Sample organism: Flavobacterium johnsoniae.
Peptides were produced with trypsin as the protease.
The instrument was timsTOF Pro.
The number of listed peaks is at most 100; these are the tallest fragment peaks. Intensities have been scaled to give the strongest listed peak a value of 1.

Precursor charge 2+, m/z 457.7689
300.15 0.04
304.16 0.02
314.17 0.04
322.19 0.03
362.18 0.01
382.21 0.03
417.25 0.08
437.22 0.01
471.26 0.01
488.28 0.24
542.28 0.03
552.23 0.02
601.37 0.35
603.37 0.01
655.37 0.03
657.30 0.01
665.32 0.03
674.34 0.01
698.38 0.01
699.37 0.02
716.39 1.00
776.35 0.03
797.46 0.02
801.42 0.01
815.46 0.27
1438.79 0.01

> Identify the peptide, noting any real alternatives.
VVDLALER
Chance of being right: 99%

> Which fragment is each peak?
y2 at 304.16, y3 at 417.25, y4 at 488.28, y5 at 601.37, y6 at 716.39, y7 at 815.46, b3 at 314.17, y4-NH3 at 471.26, y6-H2O at 698.38, y6-NH3 at 699.37, y7-H2O at 797.46, int DLA at 300.15

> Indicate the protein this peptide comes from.
Trigger factor (BKM63_09500, A0A1J7C861), residues 70 to 77; it is shared, with other genes numbering 1.

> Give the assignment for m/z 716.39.
Identity of m/z 716.39: y6 - the last 6 residues (DLALER), charge 1+.